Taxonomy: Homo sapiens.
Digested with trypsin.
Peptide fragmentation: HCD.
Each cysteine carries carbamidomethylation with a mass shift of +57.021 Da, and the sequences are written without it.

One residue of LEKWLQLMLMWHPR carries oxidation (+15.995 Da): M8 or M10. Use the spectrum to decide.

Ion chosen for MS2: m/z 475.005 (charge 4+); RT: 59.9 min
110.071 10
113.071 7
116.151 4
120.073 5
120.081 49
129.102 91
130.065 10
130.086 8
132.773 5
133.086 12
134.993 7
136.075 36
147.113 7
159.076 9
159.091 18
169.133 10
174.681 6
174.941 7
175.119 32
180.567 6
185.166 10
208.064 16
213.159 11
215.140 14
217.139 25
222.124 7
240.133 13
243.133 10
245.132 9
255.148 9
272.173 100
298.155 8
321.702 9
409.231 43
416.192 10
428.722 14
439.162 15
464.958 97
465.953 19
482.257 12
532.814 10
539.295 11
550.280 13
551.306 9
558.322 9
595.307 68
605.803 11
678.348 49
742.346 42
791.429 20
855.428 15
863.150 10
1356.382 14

y5 at 742.346 and y6 at 855.428: consistent with M10, not with M8. The modification is placed on M10, which gives LEKWLQLMLM[Oxidation]WHPR.

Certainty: 99%
Peak assignments: y1 (175.119); y2 (272.173); y3 (409.231); y4 (595.307); y4²⁺ (298.155); y5 (742.346); y6 (855.428); y8²⁺ (550.280); b2 (243.133); y2-NH3 (255.148); y5-CH4SO (678.348); y6-CH4SO (791.429); b4-H2O (539.295); a2 (215.140); imm(H) (110.071); imm(W) (159.091)